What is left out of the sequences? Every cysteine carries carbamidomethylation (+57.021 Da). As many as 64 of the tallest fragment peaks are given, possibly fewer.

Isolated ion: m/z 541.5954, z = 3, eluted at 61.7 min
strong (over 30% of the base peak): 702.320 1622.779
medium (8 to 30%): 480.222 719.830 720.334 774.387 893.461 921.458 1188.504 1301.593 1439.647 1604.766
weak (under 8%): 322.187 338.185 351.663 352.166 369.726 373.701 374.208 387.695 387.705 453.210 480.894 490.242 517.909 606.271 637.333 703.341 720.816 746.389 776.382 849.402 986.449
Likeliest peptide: AIHLSDHFPDWER (99%)
Modifications: none; Molecular formula: C74H103N21O21; Error: +0.4 ppm; Explained intensity: 81%; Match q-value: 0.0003; Observed mass: 1621.764 Da; Order taken from the database: S5-D6, P9-D10, W11-R13
Matched peaks: 322.187 b3, 338.185 internal HLS, 351.663 y5^2, 387.695 b7^2, 453.210 internal HLSD, 480.222 y11^3, 490.242 y3, 637.333 b6, 702.320 y5, 719.830 y11^2, 720.334 y11^2 M+1, 774.387 b7, 776.382 y12^2, 849.402 y6, 893.461 a8, 921.458 b8, 986.449 y7, 1188.504 y9, 1301.593 y10, 1622.779 precursor

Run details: The protease used was trypsin. MS instrument: timsTOF HT.